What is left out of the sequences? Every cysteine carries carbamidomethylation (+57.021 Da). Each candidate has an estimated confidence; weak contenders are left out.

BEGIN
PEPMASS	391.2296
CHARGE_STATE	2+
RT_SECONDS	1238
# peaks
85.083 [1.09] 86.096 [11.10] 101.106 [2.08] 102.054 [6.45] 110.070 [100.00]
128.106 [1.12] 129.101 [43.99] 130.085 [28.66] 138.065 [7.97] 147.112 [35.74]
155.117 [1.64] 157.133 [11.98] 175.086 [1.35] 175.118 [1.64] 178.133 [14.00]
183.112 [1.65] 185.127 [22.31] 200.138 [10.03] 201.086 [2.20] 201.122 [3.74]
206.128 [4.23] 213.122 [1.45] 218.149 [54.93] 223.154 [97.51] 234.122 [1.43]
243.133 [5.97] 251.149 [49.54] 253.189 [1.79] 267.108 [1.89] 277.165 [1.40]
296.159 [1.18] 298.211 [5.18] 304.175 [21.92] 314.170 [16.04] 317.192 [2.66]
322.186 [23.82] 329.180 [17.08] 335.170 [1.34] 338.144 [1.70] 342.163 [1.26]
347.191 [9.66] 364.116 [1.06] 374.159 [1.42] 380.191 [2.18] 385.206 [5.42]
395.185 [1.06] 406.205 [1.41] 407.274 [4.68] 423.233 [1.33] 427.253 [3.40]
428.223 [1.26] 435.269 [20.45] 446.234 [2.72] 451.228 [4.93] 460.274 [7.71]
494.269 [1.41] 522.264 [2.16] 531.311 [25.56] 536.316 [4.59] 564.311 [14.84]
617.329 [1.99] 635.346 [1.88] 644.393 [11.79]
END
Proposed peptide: HIALEAK [high]
Modified residues: none; Precursor mass error: -6.1 ppm; Source protein: Uncharacterized protein (Fjoh_2287, A5FHJ8); Protein positions: 123-129; Species: Flavobacterium johnsoniae; Measured neutral mass: 780.445 Da
Identified fragments:
y1 147.112
y2 218.149
y3 347.191
y4 460.274
y5 531.311
y6 644.393
b2 251.149
b3 322.186
b4 435.269
b5 564.311
b6 635.346
y1-H2O 129.101
y1-NH3 130.085
y2-H2O 200.138
y2-NH3 201.122
y3-H2O 329.180
b3-H2O 304.175
a2 223.154
a4 407.274
a5 536.316
int(IA-CO) 157.133
int(IA) 185.127
int(EA) 201.086
int(LE) 243.133
int(ALE-H2O) 296.159
int(IAL) 298.211
int(ALE) 314.170
int(ALEA) 385.206
int(IALE) 427.253
imm L/I 86.096
imm K 101.106
imm E 102.054
imm H 110.070

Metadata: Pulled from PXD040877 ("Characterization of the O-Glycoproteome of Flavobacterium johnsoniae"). The sample under study is from Flavobacterium johnsoniae UW101. Experimental condition: strain: UW101; material: soluble fraction; extract: SDS-PAGE gel bands, trypsin digest. The sample was digested using trypsin. The data come from Orbitrap Fusion Lumos.